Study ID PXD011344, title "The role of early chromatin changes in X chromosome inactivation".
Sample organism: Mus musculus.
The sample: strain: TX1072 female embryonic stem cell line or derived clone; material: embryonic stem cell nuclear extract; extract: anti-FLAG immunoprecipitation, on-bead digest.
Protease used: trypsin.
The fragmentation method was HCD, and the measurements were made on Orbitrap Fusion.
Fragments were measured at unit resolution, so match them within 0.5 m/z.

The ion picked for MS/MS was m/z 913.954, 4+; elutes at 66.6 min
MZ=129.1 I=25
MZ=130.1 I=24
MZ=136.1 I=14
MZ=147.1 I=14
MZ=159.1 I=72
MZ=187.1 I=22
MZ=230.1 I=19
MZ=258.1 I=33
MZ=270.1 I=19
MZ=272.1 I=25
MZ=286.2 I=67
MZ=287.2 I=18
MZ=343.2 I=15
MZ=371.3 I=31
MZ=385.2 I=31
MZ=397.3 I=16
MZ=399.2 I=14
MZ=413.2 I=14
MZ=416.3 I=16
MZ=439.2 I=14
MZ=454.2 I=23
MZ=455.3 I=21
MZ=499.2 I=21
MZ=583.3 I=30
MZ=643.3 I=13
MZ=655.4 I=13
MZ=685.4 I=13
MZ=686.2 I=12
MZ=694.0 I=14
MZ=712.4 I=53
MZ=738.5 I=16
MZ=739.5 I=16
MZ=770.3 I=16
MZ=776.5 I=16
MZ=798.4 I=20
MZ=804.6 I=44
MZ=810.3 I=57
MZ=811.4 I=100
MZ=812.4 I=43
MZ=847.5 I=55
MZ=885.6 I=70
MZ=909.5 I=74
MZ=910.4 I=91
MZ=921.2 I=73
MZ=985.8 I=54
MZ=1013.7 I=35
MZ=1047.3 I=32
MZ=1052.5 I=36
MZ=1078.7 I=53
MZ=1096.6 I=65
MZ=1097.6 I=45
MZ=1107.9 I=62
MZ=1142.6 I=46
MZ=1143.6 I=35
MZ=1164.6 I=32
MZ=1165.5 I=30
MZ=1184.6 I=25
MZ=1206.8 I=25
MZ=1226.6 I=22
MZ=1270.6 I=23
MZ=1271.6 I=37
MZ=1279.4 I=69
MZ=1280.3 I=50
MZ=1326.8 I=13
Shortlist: {"VWVNPPGKEPRPAEVLAEGEGNTEWVVEEGSYK": "99%"}
Modifications: none
Chemical formula: C164H246N42O53
Explained intensity: 60%
Bond coverage: 18 of 32
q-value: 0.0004
Protein match: Pro-Pol-dUTPase polyprotein (pro-pol-dUTPase, V9H0W7)
Taxon: Mus musculus
Neutral mass: 3651.787 Da
Annotated peaks: {"y1-H2O": 129.1, "Imm-Y": 136.1, "y1": 147.1, "Imm-W": 159.1, "a2": 258.1, "b2": 286.2, "b3": 385.2, "y3": 397.3, "y4": 454.2, "b4": 499.2, "y5": 583.3, "y6": 712.4, "b21+++": 738.5, "b22+++": 776.5, "b23+++": 810.3, "y7": 811.4, "y7 isotope": 812.4, "b16++": 885.6, "prec-H2O++++": 909.5, "y8": 910.4, "b17++": 921.2, "b18++": 985.8, "y29+++": 1052.5, "b20++": 1078.7, "y9": 1096.6, "y9 isotope": 1097.6, "b22++": 1164.6, "b24-NH3++ or b24-H2O++": 1270.6, "b24++": 1279.4, "y11": 1326.8}